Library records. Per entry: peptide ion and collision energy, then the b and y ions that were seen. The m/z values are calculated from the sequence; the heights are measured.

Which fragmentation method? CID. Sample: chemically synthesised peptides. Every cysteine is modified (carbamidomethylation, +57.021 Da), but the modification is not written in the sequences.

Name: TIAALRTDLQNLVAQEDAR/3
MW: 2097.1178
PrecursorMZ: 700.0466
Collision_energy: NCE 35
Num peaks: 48
215.139 1 b2
246.156 2 y2
286.176 1 b3
309.646 1 y5(2+)
313.703 1 b6(2+)
345.164 1 y6(2+)
357.213 1 b4
361.183 3 y3
364.227 1 b7(2+)
394.698 3 y7(2+)
451.241 1 y8(2+)
470.297 1 b5
478.282 1 b9(2+)
490.226 7 y4
508.262 2 y9(2+)
542.311 4 b10(2+)
572.291 3 y10(2+)
599.333 29 b11(2+)
618.284 17 y5
626.398 4 b6
655.875 100 b12(2+)
686.347 2 y12(2+)
689.321 60 y6
705.409 5 b13(2+)
727.446 2 b7
736.871 1 y13(2+)
740.928 19 b14(2+)
788.390 43 y7
804.957 9 b15(2+)
814.921 2 y14(2+)
842.473 3 b8
869.478 10 b16(2+)
871.463 4 y15(2+)
901.474 2 y8
906.982 2 y16(2+)
926.992 7 b17(2+)
942.500 31 y17(2+)
955.557 3 b9
962.510 6 b18(2+)
1015.517 3 y9
1083.616 3 b10
1143.575 1 y10
1197.659 2 b11
1256.659 1 y11
1310.743 2 b12
1371.686 1 y12
1409.811 1 b13
1480.848 1 b14

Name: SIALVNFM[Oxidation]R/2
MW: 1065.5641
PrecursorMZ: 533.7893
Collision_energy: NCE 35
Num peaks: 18
175.119 4 y1
201.123 24 b2
272.160 33 b3
322.154 10 y2
341.671 2 y5(2+)
385.245 45 b4
398.213 2 y6(2+)
433.731 53 y7(2+)
469.223 17 y3
484.313 38 b5
490.273 2 y8(2+)
583.266 90 y4
598.356 6 b6
682.334 100 y5
745.424 6 b7
795.418 41 y6
866.455 97 y7
892.460 7 b8

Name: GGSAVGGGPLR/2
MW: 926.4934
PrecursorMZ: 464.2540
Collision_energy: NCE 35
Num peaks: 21
175.119 2 y1
202.082 1 b3
273.119 8 b4
288.203 1 y2
328.198 1 y7(2+)
363.716 2 y8(2+)
372.188 46 b5
385.256 5 y3
407.233 3 y9(2+)
429.209 11 b6
435.743 1 y10(2+)
442.277 9 y4
486.231 4 b7
499.299 23 y5
543.252 3 b8
556.320 100 y6
640.305 1 b9
655.389 23 y7
726.426 3 y8
753.389 4 b10
813.458 1 y9

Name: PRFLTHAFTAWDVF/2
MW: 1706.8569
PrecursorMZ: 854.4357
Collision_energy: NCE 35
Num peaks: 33
254.161 1 b2
265.155 1 y2
380.182 1 y3
401.230 2 b3
412.232 1 b7(2+)
485.767 1 b8(2+)
514.314 3 b4
536.290 2 b9(2+)
547.259 1 y9(2+)
566.261 2 y4
571.809 8 b10(2+)
615.361 3 b5
637.298 1 y5
654.325 1 y11(2+)
664.849 16 b11(2+)
722.362 94 b12(2+)
738.346 1 y6
752.420 7 b6
771.896 100 b13(2+)
805.909 1 y13(2+)
823.457 10 b7
885.414 1 y7
956.451 1 y8
970.526 11 b8
1071.573 3 b9
1093.510 3 y9
1142.611 10 b10
1194.558 2 y10
1307.642 1 y11
1328.690 2 b11
1443.717 1 b12
1454.710 1 y12
1542.785 1 b13

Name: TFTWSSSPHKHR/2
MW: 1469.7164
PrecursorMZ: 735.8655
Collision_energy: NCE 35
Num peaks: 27
249.123 8 b2
312.178 38 y2
350.171 10 b3
381.212 1 y6(2+)
424.728 2 y7(2+)
440.273 21 y3
468.244 9 y8(2+)
516.233 2 b9(2+)
536.250 3 b4
561.284 41 y9(2+)
577.332 12 y4
580.280 3 b10(2+)
611.807 100 y10(2+)
623.282 6 b5
674.385 92 y5
685.342 14 y11(2+)
710.314 4 b6
761.417 52 y6
797.346 2 b7
848.449 58 y7
894.399 2 b8
935.481 82 y8
1031.458 16 b9
1121.560 25 y9
1159.553 46 b10
1222.608 16 y10
1296.612 5 b11

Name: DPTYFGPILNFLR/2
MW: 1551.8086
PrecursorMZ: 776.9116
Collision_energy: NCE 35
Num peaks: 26
288.203 4 y2
314.135 9 b3
388.245 7 y6(2+)
435.271 8 y3
465.282 1 y8(2+)
477.198 15 b4
538.816 5 y9(2+)
549.314 12 y4
620.348 11 y10(2+)
624.266 50 b5
662.398 38 y5
670.872 6 y11(2+)
681.288 31 b6
719.398 9 y12(2+)
775.482 1 y6
872.535 42 y7
891.425 9 b8
929.557 96 y8
1004.509 11 b9
1076.625 100 y9
1118.552 5 b10
1239.688 12 y10
1265.620 3 b11
1340.736 2 y11
1378.704 8 b12
1437.789 1 y12

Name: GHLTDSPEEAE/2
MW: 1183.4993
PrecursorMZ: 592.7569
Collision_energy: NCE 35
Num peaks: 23
195.088 1 b2
219.098 15 y2
306.143 1 b6(2+)
308.172 2 b3
348.140 3 y3
354.669 1 b7(2+)
409.219 3 b4
419.190 1 b8(2+)
477.183 1 y4
483.712 21 b9(2+)
519.230 100 b10(2+)
524.246 10 b5
564.246 1 y10(2+)
574.235 27 y5
611.278 22 b6
661.268 10 y6
708.331 1 b7
776.294 2 y7
837.374 15 b8
877.342 2 y8
966.416 50 b9
990.426 1 y9
1037.453 44 b10

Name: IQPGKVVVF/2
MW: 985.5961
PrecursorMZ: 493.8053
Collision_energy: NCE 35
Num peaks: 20
166.086 5 y1
242.150 40 b2
265.155 1 y2
296.197 1 y5(2+)
312.197 1 b6(2+)
324.708 1 y6(2+)
364.223 1 y3
373.234 3 y7(2+)
396.224 1 b4
411.266 8 b8(2+)
437.263 1 y8(2+)
463.292 1 y4
524.319 1 b5
591.386 1 y5
623.388 1 b6
648.408 1 y6
722.456 2 b7
745.461 100 y7
821.524 5 b8
873.519 1 y8

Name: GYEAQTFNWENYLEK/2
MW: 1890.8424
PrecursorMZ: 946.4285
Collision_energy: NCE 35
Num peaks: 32
276.155 5 y2
350.135 5 b3
389.239 26 y3
421.172 11 b4
491.237 1 y7(2+)
548.259 1 y8(2+)
549.230 12 b5
552.303 25 y4
621.793 1 y9(2+)
650.278 16 b6
666.346 50 y5
672.317 1 y10(2+)
736.346 3 y11(2+)
771.865 19 y12(2+)
795.388 52 y6
797.346 22 b7
836.386 13 y13(2+)
911.389 14 b8
917.918 3 y14(2+)
981.468 53 y7
1095.510 100 y8
1097.469 20 b9
1226.511 20 b10
1242.579 80 y9
1340.554 12 b11
1343.627 89 y10
1471.685 22 y11
1503.618 24 b12
1542.722 12 y12
1616.702 19 b13
1671.765 1 y13
1745.744 18 b14

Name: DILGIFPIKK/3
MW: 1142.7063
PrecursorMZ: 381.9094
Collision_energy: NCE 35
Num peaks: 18
138.108 1 y2(2+)
147.113 1 y1
229.118 11 b2
243.176 1 y4(2+)
275.208 1 y2
316.710 1 y5(2+)
342.202 2 b3
373.252 1 y6(2+)
388.292 1 y3
399.224 1 b4
458.305 100 y8(2+)
485.345 1 y4
512.308 1 b5
514.847 1 y9(2+)
632.413 1 y5
659.376 1 b6
745.497 1 y6
802.519 1 y7

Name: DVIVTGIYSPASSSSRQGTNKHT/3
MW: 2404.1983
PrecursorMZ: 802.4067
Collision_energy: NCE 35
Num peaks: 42
257.124 1 y2
328.187 9 b3
329.169 1 y6(2+)
385.219 1 y3
393.199 1 y7(2+)
427.255 5 b4
471.249 1 y8(2+)
499.262 1 y4
514.765 1 y9(2+)
528.303 5 b5
558.281 1 y10(2+)
585.324 3 b6
600.310 1 y5
645.313 1 y12(2+)
657.331 1 y6
698.408 7 b7
729.358 8 y14(2+)
772.874 21 y15(2+)
810.915 1 b16(2+)
854.406 54 y16(2+)
861.472 3 b8
910.948 18 y17(2+)
939.459 72 y18(2+)
941.491 2 y8
948.504 1 b9
953.979 1 b19(2+)
989.982 100 y19(2+)
1028.523 1 y9
1039.517 51 y20(2+)
1045.556 1 b10
1075.048 1 b21(2+)
1096.059 14 y21(2+)
1115.555 1 y10
1116.594 1 b11
1145.593 1 y22(2+)
1202.587 1 y11
1203.626 1 b12
1289.619 1 y12
1290.658 1 b13
1360.656 1 y13
1377.690 1 b14
1457.709 1 y14

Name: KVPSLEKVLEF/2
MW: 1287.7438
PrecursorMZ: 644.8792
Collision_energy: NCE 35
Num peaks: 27
228.171 9 b2
263.173 1 b5(2+)
295.129 2 y2
318.192 1 y5(2+)
325.223 1 b3
408.213 1 y3
412.255 1 b4
439.255 1 y7(2+)
441.276 1 b8(2+)
482.771 1 y8(2+)
497.818 1 b9(2+)
507.281 1 y4
525.340 2 b5
531.297 44 y9(2+)
562.340 18 b10(2+)
580.832 21 y10(2+)
635.376 8 y5
654.382 6 b6
764.419 5 y6
782.477 3 b7
877.503 3 y7
881.545 5 b8
964.535 5 y8
994.630 11 b9
1061.588 100 y9
1123.672 1 b10
1160.656 7 y10

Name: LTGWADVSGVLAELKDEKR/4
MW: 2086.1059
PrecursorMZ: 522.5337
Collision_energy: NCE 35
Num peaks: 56
152.111 1 y2(2+)
175.119 1 y1
183.099 1 y4(3+)
215.139 13 b2
216.632 2 y3(2+)
225.798 1 y5(3+)
263.492 1 y6(3+)
272.160 1 b3
274.145 1 y4(2+)
303.214 2 y2
306.507 1 y7(3+)
330.186 1 y8(3+)
338.193 1 y5(2+)
367.880 4 y9(3+)
394.735 2 y6(2+)
400.903 6 y10(3+)
419.910 5 y11(3+)
432.257 1 y3
448.921 27 y12(3+)
458.240 3 b4
459.256 4 y7(2+)
481.944 8 y13(3+)
494.775 23 y8(2+)
529.277 3 b5
543.965 9 y15(3+)
547.283 1 y4
551.317 24 y9(2+)
600.851 6 y10(2+)
605.992 10 y16(3+)
624.999 100 y17(3+)
629.362 21 y11(2+)
638.339 1 b18(3+)
644.304 10 b6
658.681 43 y18(3+)
672.878 62 y12(2+)
675.378 1 y5
722.412 10 y13(2+)
743.372 5 b7
770.922 1 b15(2+)
779.925 21 y14(2+)
788.462 1 y6
815.444 46 y15(2+)
828.436 3 b16(2+)
830.404 1 b8
887.426 3 b9
892.957 1 b17(2+)
908.484 1 y16(2+)
917.505 1 y7
936.994 1 y17(2+)
986.494 1 b10
987.518 1 y18(2+)
988.542 1 y8
1099.578 1 b11
1170.615 1 b12
1257.716 1 y11
1412.742 1 b14

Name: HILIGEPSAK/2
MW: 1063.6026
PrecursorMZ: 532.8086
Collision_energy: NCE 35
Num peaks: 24
218.150 1 y2
251.150 35 b2
266.142 1 y5(2+)
267.674 1 b5(2+)
294.653 1 y6(2+)
305.182 1 y3
332.195 1 b6(2+)
351.195 1 y7(2+)
364.234 7 b3
380.721 1 b7(2+)
402.235 20 y4
424.237 1 b8(2+)
459.756 1 b9(2+)
464.279 1 y9(2+)
477.318 9 b4
534.340 1 b5
588.299 17 y6
663.382 16 b6
701.383 22 y7
760.435 1 b7
814.467 100 y8
847.467 1 b8
918.504 3 b9
927.551 11 y9